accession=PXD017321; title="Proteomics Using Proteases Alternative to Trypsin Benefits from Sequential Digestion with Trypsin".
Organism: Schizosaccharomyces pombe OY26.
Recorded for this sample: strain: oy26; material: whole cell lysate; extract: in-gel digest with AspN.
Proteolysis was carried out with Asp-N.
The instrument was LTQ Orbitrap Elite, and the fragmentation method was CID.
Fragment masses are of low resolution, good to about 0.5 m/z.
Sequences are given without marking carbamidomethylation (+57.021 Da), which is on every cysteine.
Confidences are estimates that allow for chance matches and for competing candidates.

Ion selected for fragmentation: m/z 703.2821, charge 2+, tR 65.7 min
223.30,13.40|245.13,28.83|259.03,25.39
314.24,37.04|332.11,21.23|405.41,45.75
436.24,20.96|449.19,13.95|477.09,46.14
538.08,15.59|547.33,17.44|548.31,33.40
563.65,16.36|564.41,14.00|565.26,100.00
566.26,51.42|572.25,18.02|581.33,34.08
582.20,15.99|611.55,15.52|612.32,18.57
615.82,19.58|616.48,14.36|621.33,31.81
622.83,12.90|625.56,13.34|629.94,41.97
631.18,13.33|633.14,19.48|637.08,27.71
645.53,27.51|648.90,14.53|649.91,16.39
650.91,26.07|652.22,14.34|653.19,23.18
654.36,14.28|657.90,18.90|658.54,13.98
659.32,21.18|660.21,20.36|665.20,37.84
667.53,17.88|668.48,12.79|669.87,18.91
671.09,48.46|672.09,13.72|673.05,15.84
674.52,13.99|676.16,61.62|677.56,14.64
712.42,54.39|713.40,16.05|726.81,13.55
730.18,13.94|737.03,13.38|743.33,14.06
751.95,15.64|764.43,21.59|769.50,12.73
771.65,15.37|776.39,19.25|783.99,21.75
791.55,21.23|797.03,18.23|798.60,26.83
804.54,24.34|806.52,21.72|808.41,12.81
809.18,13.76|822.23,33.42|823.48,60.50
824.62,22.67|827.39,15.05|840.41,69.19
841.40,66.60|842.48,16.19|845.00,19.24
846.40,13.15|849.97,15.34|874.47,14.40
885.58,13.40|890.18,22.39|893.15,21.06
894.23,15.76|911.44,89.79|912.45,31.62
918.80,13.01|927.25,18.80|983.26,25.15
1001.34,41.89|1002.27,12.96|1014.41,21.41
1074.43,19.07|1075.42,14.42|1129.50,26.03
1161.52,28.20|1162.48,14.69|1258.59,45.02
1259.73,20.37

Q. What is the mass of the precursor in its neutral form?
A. 1404.550 Da, which is the difference m/z − 1.00728 multiplied by 2.

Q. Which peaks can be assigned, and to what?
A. b2 at 245.13; b3-18 at 314.24; b3 at 332.11; y3 at 405.41; y4 at 565.26; y9^2 at 581.33; b10^2 at 629.94; y5 at 712.42; y5 13C at 713.40; y6 at 840.41; y7 at 911.44; y7 13C at 912.45; b8 at 1001.34; b8 13C at 1002.27; y8 at 1074.43; y8 13C at 1075.42; b9 at 1129.50; y9 at 1161.52; y9 13C at 1162.48; b10 at 1258.59; b10 13C at 1259.73

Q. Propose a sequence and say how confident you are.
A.
* DESYAQFCKEE, probability 99%

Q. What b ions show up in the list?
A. b2, b3, b8, b9 and b10.